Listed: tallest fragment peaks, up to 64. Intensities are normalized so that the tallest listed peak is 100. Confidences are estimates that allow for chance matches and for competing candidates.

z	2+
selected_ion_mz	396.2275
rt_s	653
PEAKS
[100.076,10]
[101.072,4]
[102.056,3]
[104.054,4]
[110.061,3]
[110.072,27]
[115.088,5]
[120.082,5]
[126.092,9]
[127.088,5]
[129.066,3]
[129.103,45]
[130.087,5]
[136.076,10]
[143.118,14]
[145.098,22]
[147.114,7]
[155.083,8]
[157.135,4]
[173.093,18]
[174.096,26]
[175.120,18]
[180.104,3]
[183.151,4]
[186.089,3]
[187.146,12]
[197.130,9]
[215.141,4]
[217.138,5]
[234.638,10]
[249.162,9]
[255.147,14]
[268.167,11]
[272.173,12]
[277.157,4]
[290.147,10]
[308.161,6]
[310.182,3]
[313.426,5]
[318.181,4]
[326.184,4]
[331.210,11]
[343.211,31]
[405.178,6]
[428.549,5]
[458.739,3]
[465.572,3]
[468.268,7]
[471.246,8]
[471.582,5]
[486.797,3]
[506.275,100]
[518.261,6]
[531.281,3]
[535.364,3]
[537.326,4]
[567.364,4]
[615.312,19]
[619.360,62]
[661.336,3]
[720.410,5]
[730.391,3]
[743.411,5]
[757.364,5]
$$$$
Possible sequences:
#1 ATLYAPR, probability 99%
Elemental formula: C36H58N10O10; Bonds covered: 6 of 6; Species: Acididesulfobacillus acetoxydans; Stretches of unproven order: none
Annotation: 175.12 = y1; 272.17 = y2; 343.21 = y3; 506.28 = y4; 619.36 = y5; 310.18 = y5++; 720.41 = y6; 173.09 = b2; 255.15 = y2-NH3; 326.18 = y3-NH3; 155.08 = b2-H2O; 268.17 = b3-H2O; 145.10 = a2; 187.15 = int TL-CO; 197.13 = int TL-H2O; 215.14 = int TL; 249.16 = int LY-CO; 277.16 = int LY; 136.08 = Imm-Y

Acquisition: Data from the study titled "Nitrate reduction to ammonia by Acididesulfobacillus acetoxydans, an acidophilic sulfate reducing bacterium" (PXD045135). The sample material stems from Acididesulfobacillus acetoxydans. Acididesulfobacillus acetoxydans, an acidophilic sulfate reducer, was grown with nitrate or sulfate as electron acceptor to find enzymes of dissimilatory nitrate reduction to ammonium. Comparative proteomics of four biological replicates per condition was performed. Sample details: strain: DSM 29876; material: cells; medium: anoxic basal medium with glycerol and yeast extract; time: mid-exponential phase; treatment: nitrate as electron acceptor (20 mM nitrate). Protease used: trypsin. Instrument and fragmentation method: Orbitrap Exploris 480, HCD.